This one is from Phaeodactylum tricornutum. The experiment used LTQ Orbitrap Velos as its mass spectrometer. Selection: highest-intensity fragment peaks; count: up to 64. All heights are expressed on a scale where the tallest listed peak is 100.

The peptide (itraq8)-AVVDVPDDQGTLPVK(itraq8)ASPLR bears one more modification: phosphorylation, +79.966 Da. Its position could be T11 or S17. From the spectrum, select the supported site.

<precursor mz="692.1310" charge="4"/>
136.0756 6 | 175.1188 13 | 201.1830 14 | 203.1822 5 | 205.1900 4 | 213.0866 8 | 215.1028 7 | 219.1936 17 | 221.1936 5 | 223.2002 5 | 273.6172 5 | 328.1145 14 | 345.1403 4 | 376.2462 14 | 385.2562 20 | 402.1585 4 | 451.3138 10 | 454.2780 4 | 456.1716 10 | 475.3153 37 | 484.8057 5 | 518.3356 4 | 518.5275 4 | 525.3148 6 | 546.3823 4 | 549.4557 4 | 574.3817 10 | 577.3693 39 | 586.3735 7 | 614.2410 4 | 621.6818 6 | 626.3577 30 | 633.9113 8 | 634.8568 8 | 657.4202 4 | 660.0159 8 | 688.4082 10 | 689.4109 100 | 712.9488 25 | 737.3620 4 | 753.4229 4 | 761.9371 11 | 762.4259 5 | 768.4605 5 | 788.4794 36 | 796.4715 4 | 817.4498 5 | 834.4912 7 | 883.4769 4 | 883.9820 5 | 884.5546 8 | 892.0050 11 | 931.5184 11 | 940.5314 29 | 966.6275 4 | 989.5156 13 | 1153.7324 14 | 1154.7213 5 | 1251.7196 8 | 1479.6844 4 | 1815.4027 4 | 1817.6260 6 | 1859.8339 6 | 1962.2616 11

Take y8 2+ at 626.3577 and y8 at 1251.7196: this evidence fits S17 and not T11. So it is S17: (itraq8)-AVVDVPDDQGTLPVK(itraq8)AS(ph)PLR.

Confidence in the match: almost certain, 99%
Peaks accounted for: 175.1188: y1 | 213.0866: PD internal | 215.1028: VD internal | 328.1145: PDD internal | 376.2462: b1 | 385.2562: y3 | 402.1585: DQGT internal | 454.2780: y4-H3PO4 | 456.1716: PDDQ internal | 475.3153: b2 | 525.3148: y5-H3PO4 | 546.3823: a3 | 574.3817: b3 | 577.3693: y8-H3PO4 2+ | 614.2410: PDDQGT internal | 626.3577: y8 2+ | 633.9113: y9-H3PO4 2+ | 660.0159: y15 3+ | 689.4109: b4 | 712.9488: y11-H3PO4 2+ | 753.4229: y11-NH3 2+ | 761.9371: y11 2+ | 762.4259: y11 2+ isotope | 788.4794: b5 | 817.4498: y12-NH3 2+ | 834.4912: y13-H3PO4 2+ | 883.4769: y13 2+ | 883.9820: y13 2+ isotope | 892.0050: y14-H3PO4 2+ | 940.5314: y15-H3PO4 2+ | 989.5156: y15 2+ | 1153.7324: y8-H3PO4 | 1154.7213: y8-H3PO4 isotope | 1251.7196: y8